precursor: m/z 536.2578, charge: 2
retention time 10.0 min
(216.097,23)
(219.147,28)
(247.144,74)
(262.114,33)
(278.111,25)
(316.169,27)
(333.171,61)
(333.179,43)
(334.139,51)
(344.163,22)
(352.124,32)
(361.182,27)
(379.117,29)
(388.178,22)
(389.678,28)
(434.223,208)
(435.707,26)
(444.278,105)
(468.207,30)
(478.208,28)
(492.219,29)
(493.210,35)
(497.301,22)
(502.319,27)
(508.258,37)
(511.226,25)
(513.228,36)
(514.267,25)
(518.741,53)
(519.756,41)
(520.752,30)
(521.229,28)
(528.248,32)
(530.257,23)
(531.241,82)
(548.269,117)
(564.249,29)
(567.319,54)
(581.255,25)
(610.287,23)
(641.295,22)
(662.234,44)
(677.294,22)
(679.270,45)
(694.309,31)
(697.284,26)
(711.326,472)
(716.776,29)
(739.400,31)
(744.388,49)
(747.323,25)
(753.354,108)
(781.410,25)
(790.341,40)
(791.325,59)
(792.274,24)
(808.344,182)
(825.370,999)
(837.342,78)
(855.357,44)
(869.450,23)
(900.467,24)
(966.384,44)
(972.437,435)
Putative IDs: {"VFNYNTGEK": "99%"}
Monoisotopic mass: 1070.5033 Da
Bond coverage: 6 of 8
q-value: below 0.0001
Source protein: Coatomer subunit beta' (SEC27, P41811)
Organism: Saccharomyces cerevisiae
Order not fixed by the main ion series: G7-K9
Fragment annotation: 825.37 is y7 | 711.33 is y6 | 972.44 is y8 | 434.22 is y4 | 808.34 is y7-NH3 | 548.27 is y5 | 531.24 is y5-NH3 | 247.14 is b2 | 333.18 is y3 | 694.31 is y6-NH3 | 219.15 is a2 | 478.21 is y8-NH3^2 | 361.18 is b3 | 278.11 is internal NY | 216.10 is internal NT | 530.26 is y5-H2O | 344.16 is b3-NH3

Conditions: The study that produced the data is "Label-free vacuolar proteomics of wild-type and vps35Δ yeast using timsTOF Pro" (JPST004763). Sampled organism(s): Saccharomyces cerevisiae. Recorded for this sample: strain: BY4741; material: isolated vacuoles; genotype: wild type; time: stationary phase. The protease here was trypsin. The instrument used was timsTOF Pro.